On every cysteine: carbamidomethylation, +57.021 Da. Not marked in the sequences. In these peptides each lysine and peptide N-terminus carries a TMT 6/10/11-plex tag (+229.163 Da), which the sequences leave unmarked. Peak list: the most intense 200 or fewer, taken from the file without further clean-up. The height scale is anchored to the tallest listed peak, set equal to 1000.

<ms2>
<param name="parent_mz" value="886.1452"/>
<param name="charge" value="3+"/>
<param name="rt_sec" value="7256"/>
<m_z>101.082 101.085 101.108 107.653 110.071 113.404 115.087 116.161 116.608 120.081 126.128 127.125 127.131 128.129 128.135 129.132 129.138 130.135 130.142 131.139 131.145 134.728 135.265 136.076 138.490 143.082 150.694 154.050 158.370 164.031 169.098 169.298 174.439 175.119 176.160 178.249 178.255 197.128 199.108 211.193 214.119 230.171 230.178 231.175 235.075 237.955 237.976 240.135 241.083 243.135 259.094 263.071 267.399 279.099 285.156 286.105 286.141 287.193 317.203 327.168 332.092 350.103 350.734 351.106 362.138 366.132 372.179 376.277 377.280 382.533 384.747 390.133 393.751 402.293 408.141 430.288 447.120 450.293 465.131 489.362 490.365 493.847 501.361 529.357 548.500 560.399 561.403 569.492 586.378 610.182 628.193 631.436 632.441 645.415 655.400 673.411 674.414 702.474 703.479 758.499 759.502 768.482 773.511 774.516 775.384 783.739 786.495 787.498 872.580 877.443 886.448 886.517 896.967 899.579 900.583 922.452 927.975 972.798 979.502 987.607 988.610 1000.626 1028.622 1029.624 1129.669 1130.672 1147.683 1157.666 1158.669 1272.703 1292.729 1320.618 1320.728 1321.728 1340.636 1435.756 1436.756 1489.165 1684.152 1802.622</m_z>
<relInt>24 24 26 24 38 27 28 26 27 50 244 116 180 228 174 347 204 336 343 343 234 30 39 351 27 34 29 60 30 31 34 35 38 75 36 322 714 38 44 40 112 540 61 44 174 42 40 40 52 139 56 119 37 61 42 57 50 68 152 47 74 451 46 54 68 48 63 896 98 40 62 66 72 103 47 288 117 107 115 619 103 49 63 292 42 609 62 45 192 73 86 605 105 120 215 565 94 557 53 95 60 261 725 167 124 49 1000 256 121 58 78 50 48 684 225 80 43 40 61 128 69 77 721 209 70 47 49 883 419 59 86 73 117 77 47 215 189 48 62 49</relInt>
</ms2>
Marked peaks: 115.087 = int(AA-CO), 126.128 = reporter ion, 127.125 = reporter ion, 127.131 = reporter ion, 128.129 = reporter ion, 128.135 = reporter ion, 129.132 = reporter ion, 129.138 = reporter ion, 130.135 = reporter ion, 130.142 = reporter ion, 131.139 = reporter ion, 131.145 = reporter ion, 136.076 = imm Y, 143.082 = int(AA), 214.119 = int(AAA), 230.171 = cleaved tag, 231.175 = cleaved tag iso1, 235.075 = int(SM[Oxidation]), 241.083 = int(EE-H2O), 243.135 = int(LE), 259.094 = int(EE), 263.071 = int(M[Oxidation]D), 279.099 = int(YD), 285.156 = int(AAAA), 286.141 = int(DVA), 317.203 = b(1), 332.092 = int(DSM[Oxidation]-H2O), 350.103 = int(DSM[Oxidation]), 351.106 = int(DSM[Oxidation]) iso1, 362.138 = int(M[Oxidation]DV), 366.132 = int(YDS), 372.179 = int(LEE), 376.277 = y(1), 377.280 = y(1) iso1, 390.133 = int(EYD-H2O), 402.293 = a(2), 408.141 = int(EYD), 430.288 = b(2), 465.131 = int(DSM[Oxidation]D), 489.362 = y(2), 490.365 = y(2) iso1, 501.361 = a(3), 529.357 = b(3), 560.399 = y(3), 561.403 = y(3) iso1, 586.378 = b(4), 631.436 = y(4), 632.441 = y(4) iso1, 645.415 = a(5), 655.400 = b(5)-H2O, 673.411 = b(5), 674.414 = b(5) iso1, 702.474 = y(5), 703.479 = y(5) iso1, 758.499 = a(6), 759.502 = a(6) iso1, 768.482 = b(6)-H2O, 773.511 = y(6), 774.516 = y(6) iso1, 786.495 = b(6), 787.498 = b(6) iso1, 872.580 = y(7), 899.579 = b(7), 900.583 = b(7) iso1, 987.607 = y(8), 988.610 = y(8) iso1, 1000.626 = a(8), 1028.622 = b(8), 1029.624 = b(8) iso1, 1129.669 = a(9), 1130.672 = a(9) iso1, 1157.666 = b(9), 1158.669 = b(9) iso1, 1272.703 = y(11)-CH4SO, 1292.729 = a(10), 1320.728 = b(10), 1321.728 = b(10) iso1, 1435.756 = b(11), 1436.756 = b(11) iso1
Assignment: SIVGSLLEEYDSM[Oxidation]DVAAAALK
Confidence: 0.99
Molecular formula: C111[13C]8H196N24[15N]2O39S
Monoisotopic mass: 2655.4083 Da
Explained intensity: 82%
Bond coverage: 19 of 20
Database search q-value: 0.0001
Source protein: ATP-dependent RNA helicase CshA (Dhaf_3118, B8G080)
Protein positions: 406-426
Neutral mass: 2655.414 Da

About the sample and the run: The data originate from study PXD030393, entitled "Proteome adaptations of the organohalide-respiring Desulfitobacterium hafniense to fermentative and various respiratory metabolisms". Material from Desulfitobacterium hafniense DCB-2 was analysed. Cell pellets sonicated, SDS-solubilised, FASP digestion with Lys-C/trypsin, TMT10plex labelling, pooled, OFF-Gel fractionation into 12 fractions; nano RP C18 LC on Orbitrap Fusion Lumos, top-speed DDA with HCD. The peptides result from digestion with trypsin. The measurements used Orbitrap Fusion Lumos as the mass spectrometer and HCD for fragmentation.